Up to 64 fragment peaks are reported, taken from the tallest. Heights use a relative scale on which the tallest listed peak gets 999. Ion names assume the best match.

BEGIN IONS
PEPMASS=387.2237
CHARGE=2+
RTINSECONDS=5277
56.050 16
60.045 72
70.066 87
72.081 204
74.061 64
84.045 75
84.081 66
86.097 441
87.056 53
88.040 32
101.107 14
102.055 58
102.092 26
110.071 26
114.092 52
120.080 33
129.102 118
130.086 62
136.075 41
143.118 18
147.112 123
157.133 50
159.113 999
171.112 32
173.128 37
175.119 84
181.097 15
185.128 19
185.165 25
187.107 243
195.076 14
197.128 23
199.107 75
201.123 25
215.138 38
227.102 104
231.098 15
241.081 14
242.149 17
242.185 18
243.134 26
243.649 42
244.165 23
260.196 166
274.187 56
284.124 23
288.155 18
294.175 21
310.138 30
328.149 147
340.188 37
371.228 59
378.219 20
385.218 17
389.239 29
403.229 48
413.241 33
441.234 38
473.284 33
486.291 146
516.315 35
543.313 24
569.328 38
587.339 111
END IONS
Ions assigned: {"147.112": "y1 +K", "260.196": "y2 +I", "389.239": "y3 +E", "486.291": "y4 +P", "243.649": "y4^2+", "587.339": "y5 +T", "294.175": "y5^2+", "187.107": "b2 +SV", "288.155": "b3 +T", "129.102": "y1-18", "130.086": "y1-17", "242.185": "y2-18", "371.228": "y3-18", "569.328": "y5-18", "60.045": "a1", "159.113": "a2", "378.219": "precursor-18^2+", "171.112": "internal TP-28", "173.128": "internal VT-28", "181.097": "internal TP-18", "199.107": "internal TP", "201.123": "internal VT", "215.138": "internal EI-28", "227.102": "internal PE", "243.134": "internal EI", "310.138": "internal TPE-18", "328.149": "internal TPE", "340.188": "internal PEI", "441.234": "internal TPEI", "70.066": "immonium P", "72.081": "immonium V", "74.061": "immonium T", "84.045": "immonium E-18", "84.081": "immonium K-17", "86.097": "immonium L/I", "101.107": "immonium K", "102.055": "immonium E"}
Leading candidate: SVTPEIK (98%)
Theoretical neutral mass: 772.4331 Da; Mass error: -0.3 ppm; Matched intensity: 82%; Cleavages seen: 5 of 6; Protein: Apolipoprotein Bb, tandem duplicate 1 isoform X1 (apobb.1, A0A8M2B7H0); Protein's organism: Danio rerio

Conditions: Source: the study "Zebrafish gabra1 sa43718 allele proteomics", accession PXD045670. The material is from Danio rerio. Proteomics of whole brain homogenates from zebrafish larvae carrying the gabra1 sa43718 nonsense allele compared with wildtype siblings. Pools of nine brains per genotype with two biological replicates were analysed to find proteins with abnormal expression after loss of gabra1 function. Recorded for this sample: material: whole brain homogenate. Proteins were cut into peptides with trypsin. Analysis was carried out on Q Exactive.